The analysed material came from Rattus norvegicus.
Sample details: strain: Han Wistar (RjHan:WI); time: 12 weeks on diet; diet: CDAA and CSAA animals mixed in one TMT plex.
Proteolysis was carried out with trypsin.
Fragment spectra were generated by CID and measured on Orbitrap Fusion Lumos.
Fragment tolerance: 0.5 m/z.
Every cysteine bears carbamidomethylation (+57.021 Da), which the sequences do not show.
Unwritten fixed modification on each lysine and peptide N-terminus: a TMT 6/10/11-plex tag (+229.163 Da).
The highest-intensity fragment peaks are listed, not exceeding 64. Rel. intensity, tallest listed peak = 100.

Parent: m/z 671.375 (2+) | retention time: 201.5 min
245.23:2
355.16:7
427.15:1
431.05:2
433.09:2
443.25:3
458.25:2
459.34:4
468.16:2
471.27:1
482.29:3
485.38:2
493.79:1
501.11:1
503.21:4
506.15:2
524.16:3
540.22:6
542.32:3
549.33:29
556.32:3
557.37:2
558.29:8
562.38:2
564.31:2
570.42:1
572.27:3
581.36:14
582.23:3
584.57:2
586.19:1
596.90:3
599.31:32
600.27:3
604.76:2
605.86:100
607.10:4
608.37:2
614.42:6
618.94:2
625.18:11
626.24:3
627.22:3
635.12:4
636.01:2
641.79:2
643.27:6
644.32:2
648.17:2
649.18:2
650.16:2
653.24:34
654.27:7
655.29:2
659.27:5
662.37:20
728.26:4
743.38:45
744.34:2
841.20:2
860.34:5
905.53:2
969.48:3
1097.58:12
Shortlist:
1. AAELEPEQLL | 99%
Molecular formula: C57[13C]4H101N12[15N]O20 | Calculated mass: 1340.7390 Da | Intensity explained: 31% | Backbone bonds with an ion: 4 of 9 | Species: Rattus norvegicus | Precursor neutral mass: 1340.735 Da | Peptide ends: one end was not made by the enzyme
Marked peaks:
245.23 → y2
581.36 → y5-H2O
599.31 → y5
600.27 → y5 13C
614.42 → b4
662.37 → precursor-H2O 2+
728.26 → y6
743.38 → b5
744.34 → b5 13C
969.48 → b7
1097.58 → b8